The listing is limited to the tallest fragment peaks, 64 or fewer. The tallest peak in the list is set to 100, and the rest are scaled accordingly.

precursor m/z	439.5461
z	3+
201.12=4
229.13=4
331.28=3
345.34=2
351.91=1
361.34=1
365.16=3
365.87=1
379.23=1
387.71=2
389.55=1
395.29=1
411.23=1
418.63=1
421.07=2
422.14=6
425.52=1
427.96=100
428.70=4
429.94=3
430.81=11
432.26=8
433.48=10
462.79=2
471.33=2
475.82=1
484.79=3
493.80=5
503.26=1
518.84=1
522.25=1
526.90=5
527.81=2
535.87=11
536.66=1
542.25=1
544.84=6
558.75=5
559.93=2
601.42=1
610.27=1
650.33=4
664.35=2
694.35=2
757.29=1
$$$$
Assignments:
y3 +GVR	331.28
y4 +T	432.26
y9++	544.84
b2 +DL	229.13
b8++	493.80
y8-H2O++	471.33
y9-H2O++	535.87
b8-H2O++	484.79
a2	201.12
prec-H2O+++	433.48
Peptide call: DLEHDFQTGVR, confident, 99%
PTMs: none
Explained intensity: 25%
Bond coverage: 3 of 10
Order not shown by the fragments: D1-L2, E3-Q7, G9-R11

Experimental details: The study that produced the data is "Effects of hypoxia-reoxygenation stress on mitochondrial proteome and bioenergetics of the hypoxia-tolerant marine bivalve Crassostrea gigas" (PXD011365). The sample analysed here came from Magallana gigas. Recorded for this sample: material: gill mitochondria; extract: phosphoprotein-enriched mitochondrial proteins. Peptides were generated by digestion with trypsin. MS2 resolution: low (0.5 m/z tolerance).